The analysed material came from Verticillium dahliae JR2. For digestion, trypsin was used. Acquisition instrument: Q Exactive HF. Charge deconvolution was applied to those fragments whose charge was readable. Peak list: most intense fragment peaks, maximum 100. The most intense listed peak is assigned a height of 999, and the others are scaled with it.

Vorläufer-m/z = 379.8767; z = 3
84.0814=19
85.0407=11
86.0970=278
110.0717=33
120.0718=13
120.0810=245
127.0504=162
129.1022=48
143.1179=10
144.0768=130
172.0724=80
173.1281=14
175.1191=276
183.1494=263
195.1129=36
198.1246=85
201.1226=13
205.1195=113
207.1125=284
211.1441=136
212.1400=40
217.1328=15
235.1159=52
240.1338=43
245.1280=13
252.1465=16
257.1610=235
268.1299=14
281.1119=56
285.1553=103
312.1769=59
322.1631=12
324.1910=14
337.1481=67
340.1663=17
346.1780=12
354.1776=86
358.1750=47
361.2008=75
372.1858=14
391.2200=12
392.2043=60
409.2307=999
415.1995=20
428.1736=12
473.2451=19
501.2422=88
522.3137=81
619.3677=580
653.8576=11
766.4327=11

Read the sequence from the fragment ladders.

The precursor has m/z 379.8767 and charge 3+, which gives a neutral mass of 1136.608 Da.

y ladder as read from the C-terminus, with water plus a proton (19.018) as the base:
y1 175.1191: +156.1013 = R
y2 312.1769: +137.0578 = H
y3 409.2307: +97.0538 = P
y4 522.3137: +113.0830 = L/I
y5 619.3677: +97.0540 = P
y6 766.4327: +147.0650 = F
Subtracting the last y ion from MH+: 371.18 = a gap, left open

b ladder from the N-terminus, baseline proton = 1.007:
b1 172.0724: +171.0651 = N with the terminal +57.02
b2 285.1553: +113.0829 = L/I
b3 372.1858: +87.0305 = S

(+57.02)-NLSFPLPHR is the matched peptide, and its calculated mass is 1136.609 Da. The masses do not tell L from I, so that choice is not read from the ladders.

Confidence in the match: 90%
Fragment assignments: 409.2307: y3 | 619.3677: y5 | 86.0970: L/I immonium | 175.1191: y1 | 183.1494: internal-PL-28 | 120.0810: F immonium | 257.1610: a2 | 211.1441: internal-PL | 144.0768: a1 | 205.1195: y3^2 | 285.1553: b2 | 501.2422: b4-18 | 354.1776: b3-18 | 522.3137: y4 | 172.0724: b1 | 392.2043: y3-17 | 312.1769: y2 | 110.0717: H immonium | 473.2451: b8-18^2 | 217.1328: internal-FP-28 | 173.1281: internal-LS-28 | 268.1299: b2-17 | 372.1858: b3 | 245.1280: internal-FP | 201.1226: internal-LS | 391.2200: y3-18 | 766.4327: y6